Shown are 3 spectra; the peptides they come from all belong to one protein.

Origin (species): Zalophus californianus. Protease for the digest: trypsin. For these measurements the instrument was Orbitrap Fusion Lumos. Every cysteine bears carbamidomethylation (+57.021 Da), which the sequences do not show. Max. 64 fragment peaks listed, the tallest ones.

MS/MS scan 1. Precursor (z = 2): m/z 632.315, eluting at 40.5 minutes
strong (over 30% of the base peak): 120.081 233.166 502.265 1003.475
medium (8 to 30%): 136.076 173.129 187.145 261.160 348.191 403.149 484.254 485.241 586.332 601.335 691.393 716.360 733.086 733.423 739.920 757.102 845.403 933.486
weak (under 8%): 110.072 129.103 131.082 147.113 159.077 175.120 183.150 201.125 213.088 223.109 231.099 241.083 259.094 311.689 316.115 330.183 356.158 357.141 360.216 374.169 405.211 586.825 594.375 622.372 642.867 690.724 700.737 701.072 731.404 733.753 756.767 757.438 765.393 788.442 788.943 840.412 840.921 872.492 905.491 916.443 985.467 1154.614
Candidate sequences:
1. FISAEDVPGSNK (firm)
Peak identities: 120.081 is imm(F), 129.103 is y1-H2O, 131.082 is int(SA-CO), 147.113 is y1, 159.077 is int(SA), 173.129 is int(IS-CO), 201.125 is int(IS), 233.166 is a2, 261.160 is b2, 316.115 is int(AED), 330.183 is b3-H2O, 348.191 is b3, 356.158 is int(PGSN), 403.149 is int(SAED), 405.211 is y4, 484.254 is y5-H2O, 485.241 is y5-NH3, 502.265 is y5, 601.335 is y6, 716.360 is y7, 845.403 is y8, 916.443 is b9, 985.467 is b10-H2O, 1003.475 is b10

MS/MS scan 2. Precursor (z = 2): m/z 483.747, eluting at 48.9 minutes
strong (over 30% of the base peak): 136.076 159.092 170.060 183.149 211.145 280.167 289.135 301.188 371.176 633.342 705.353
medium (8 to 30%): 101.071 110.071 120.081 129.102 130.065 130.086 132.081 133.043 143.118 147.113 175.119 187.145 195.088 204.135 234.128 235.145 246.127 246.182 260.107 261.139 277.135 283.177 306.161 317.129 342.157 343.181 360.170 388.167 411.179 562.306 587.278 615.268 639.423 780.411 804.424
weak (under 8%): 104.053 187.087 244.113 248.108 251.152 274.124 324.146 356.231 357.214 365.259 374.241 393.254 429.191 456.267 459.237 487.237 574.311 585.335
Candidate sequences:
1. WFAGMQVK (firm)
Peak identities: 101.071 is imm(Q), 104.053 is imm(M), 120.081 is imm(F), 129.102 is y1-H2O, 130.086 is y1-NH3, 147.113 is y1, 159.092 is imm(W), 246.182 is y2, 260.107 is int(AGM), 306.161 is a2, 317.129 is int(GMQ), 356.231 is y3-H2O, 357.214 is y3-NH3, 374.241 is y3, 388.167 is int(AGMQ), 562.306 is y5, 633.342 is y6, 780.411 is y7

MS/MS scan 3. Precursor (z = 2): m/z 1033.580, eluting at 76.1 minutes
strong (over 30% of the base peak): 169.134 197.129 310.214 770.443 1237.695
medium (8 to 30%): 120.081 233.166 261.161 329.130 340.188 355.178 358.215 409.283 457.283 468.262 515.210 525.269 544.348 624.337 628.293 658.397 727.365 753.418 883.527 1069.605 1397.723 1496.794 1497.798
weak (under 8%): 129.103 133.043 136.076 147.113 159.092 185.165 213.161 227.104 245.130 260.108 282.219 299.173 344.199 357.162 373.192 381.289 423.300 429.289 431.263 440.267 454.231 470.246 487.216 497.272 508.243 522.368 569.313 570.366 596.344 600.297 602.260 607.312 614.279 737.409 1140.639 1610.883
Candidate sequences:
1. LFPVIVCPAWIPELNAVK (firm)
Peak identities: 120.081 is imm(F), 129.103 is y1-H2O, 133.043 is imm(C(cam)), 147.113 is y1, 159.092 is imm(W), 233.166 is a2, 261.161 is b2, 299.173 is int(LNA), 310.214 is int(PVI), 329.130 is int(CPA), 340.188 is int(IPE), 344.199 is int(FPV), 355.178 is int(PAW), 357.162 is int(VCP), 358.215 is b3, 373.192 is int(IVC), 409.283 is int(PVIV), 429.289 is a4, 431.263 is y4, 454.231 is int(PELN), 457.283 is b4, 468.262 is int(PAWI), 470.246 is int(IVCP), 515.210 is int(CPAW), 525.269 is int(PELNA), 544.348 is y5, 569.313 is int(PVIVC), 570.366 is b5, 624.337 is int(PELNAV), 753.418 is y7-NH3, 770.443 is y7, 883.527 is y8, 1069.605 is y9, 1140.639 is y10, 1237.695 is y11, 1397.723 is y12, 1496.794 is y13, 1497.798 is y13 13C

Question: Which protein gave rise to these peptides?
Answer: Xanthine dehydrogenase/oxidase (XDH, A0A6J2FE59).

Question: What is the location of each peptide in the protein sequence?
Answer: LFPVIVCPAWIPELNAVK (274-291), WFAGMQVK (336-343), FISAEDVPGSNK (635-646).

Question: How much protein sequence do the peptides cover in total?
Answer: 38 of its 1333 residues (3%).